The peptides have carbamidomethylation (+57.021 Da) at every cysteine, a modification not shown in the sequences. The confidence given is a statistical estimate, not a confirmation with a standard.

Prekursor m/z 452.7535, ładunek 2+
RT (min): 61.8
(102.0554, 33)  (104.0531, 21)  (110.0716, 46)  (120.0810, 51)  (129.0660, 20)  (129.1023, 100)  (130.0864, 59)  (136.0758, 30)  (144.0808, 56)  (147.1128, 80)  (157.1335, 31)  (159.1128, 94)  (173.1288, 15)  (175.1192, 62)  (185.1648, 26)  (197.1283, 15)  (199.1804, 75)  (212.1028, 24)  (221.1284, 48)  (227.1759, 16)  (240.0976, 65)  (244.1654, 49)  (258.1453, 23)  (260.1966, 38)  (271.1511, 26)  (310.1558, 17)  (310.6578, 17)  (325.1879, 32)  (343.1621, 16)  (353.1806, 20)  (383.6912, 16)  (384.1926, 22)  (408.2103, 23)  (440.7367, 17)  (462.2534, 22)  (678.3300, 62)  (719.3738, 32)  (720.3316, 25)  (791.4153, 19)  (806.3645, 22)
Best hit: LLTDSDLK
Posterior probability: 0.99
Modified residues: none; Molecular formula: C39H69N9O15; Monoisotopic mass: 903.4913 Da; Error: +1.3 ppm; Matched intensity: 32%; Cleavages seen: 5 of 7; Source protein: Protein PALS2 (PALS2, Q9NZW5); Species: Homo sapiens; Precursor neutral mass: 903.492 Da; Residues the ladder does not order: T3-D4, S5-D6
Peak identities: 129.1023 (y1-H2O) | 147.1128 (y1) | 199.1804 (a2) | 678.3300 (y6) | 130.0864 (y1-NH3) | 260.1966 (y2) | 462.2534 (y4) | 791.4153 (y7) | 227.1759 (b2)

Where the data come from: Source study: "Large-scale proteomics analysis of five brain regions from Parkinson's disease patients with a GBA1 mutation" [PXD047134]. organism=Homo sapiens. The sample: material: brain tissue; clinical group: idiopathic Parkinson's disease. Protein cleavage by trypsin. MS instrument: Q Exactive HF | fragmentation: HCD.